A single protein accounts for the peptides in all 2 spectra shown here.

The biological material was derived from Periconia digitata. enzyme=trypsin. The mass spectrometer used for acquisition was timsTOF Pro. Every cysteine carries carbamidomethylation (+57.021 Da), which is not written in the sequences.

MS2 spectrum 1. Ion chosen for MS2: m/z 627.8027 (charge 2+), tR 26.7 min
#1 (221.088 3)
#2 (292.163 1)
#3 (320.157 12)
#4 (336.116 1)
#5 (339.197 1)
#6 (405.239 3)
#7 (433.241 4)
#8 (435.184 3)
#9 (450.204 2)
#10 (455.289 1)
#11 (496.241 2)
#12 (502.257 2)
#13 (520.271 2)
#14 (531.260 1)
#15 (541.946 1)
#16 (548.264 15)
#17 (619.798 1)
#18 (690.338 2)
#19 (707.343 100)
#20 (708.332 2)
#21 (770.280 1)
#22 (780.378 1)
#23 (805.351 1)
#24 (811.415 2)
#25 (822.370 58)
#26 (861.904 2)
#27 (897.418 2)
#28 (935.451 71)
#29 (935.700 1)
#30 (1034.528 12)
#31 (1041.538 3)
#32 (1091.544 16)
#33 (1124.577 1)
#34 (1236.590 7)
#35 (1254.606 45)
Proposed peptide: YGVLDPNSYAR, 0.99
Explained peaks:
221.088: b2
292.163: a3
320.157: b3
433.241: b4
496.241: y4
520.271: a5
548.264: b5
707.343: y6
805.351: y7-17
822.370: y7
935.451: y8
1034.528: y9
1091.544: y10
1254.606: precursor

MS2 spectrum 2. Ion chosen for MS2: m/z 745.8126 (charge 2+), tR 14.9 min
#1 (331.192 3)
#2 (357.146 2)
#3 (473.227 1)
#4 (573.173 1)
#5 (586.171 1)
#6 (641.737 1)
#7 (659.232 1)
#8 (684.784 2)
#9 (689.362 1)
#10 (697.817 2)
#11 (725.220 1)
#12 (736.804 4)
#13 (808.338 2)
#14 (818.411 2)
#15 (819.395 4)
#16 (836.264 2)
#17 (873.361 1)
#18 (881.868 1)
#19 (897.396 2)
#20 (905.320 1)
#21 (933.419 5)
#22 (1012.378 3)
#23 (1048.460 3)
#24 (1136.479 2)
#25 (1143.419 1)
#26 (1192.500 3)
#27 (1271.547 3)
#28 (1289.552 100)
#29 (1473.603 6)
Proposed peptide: SNPGSDDEGGIMSPK, 0.99
Explained peaks:
331.192: y3
689.362: y7
736.804: precursor-18^2
818.411: y8
933.419: y9
1012.378: b11-17
1048.460: y10
1143.419: b12-17
1192.500: y12
1271.547: y13-18
1289.552: y13

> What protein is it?
Aspartate--tRNA ligase, cytoplasmic (PDIGIT_LOCUS4594, A0A9W4XK82).

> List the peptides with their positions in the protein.
SNPGSDDEGGIMSPK (17-31), YGVLDPNSYAR (196-206).

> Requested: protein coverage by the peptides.
2% of the sequence (26 out of 1041 residues).